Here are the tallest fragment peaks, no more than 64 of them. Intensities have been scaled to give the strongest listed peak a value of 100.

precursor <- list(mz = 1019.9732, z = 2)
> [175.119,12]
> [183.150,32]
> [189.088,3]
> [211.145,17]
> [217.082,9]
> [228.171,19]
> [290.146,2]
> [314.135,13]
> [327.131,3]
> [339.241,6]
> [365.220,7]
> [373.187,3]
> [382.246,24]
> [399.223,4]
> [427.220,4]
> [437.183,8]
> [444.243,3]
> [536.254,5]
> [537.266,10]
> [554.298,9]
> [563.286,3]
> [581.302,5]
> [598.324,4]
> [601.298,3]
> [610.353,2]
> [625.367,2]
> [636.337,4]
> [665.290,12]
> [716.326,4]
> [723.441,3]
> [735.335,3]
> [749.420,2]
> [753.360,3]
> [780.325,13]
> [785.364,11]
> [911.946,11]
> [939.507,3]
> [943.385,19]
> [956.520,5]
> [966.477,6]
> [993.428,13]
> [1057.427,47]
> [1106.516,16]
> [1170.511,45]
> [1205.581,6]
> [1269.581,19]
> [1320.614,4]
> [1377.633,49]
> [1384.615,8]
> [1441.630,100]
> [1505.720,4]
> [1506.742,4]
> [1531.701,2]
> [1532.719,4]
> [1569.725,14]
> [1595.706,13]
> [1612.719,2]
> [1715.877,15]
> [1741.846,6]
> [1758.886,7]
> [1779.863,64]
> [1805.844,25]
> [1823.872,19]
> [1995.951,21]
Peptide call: SEPIK(carb)GDVLNYDEVM(ox)DR
How sure: 90%
Molecular formula: C85H135N23O33S
Theoretical neutral mass: 2037.9313 Da
Mass error: +0.3 ppm
Matched intensity: 68%
Residues the ladder does not order: S1-E2
Labelled peaks: y12 at 1441.630, y12-CH4SO at 1377.633, y8 at 1057.427, y9 at 1170.511, PI-CO internal at 183.150, y15-NH3 at 1805.844, PIK(carb) internal at 382.246, y7 at 943.385, y10 at 1269.581, PI internal at 211.145, y9-CH4SO at 1106.516, y6 at 780.325, y13-NH3 at 1595.706, y8-CH4SO at 993.428, b3 at 314.135, y1 at 175.119, y5 at 665.290, y15^2+ at 911.946, PIK(carb)GD internal at 554.298, b2 at 217.082, y11 at 1384.615, y3 at 437.183, y10-CH4SO at 1205.581, y4 at 536.254, b4 at 427.220, b5 at 598.324, a4 at 399.223, y11-CH4SO at 1320.614, y6-CH4SO at 716.326, a2 at 189.088, y5-CH4SO at 601.298, y3-CH4SO at 373.187, y2 at 290.146, y13 at 1612.719

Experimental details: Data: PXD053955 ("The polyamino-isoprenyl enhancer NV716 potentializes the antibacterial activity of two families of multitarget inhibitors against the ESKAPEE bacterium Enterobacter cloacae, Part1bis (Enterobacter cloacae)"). The sample material stems from Enterobacter cloacae. Experimental condition: strain: ATCC 23355; material: cell lysate; extract: streptavidin enrichment of click-labelled proteins. Protease used: trypsin. The experiment used Q Exactive Plus as its mass spectrometer. Where isotope peaks gave a fragment's charge, it was converted to its singly charged m/z.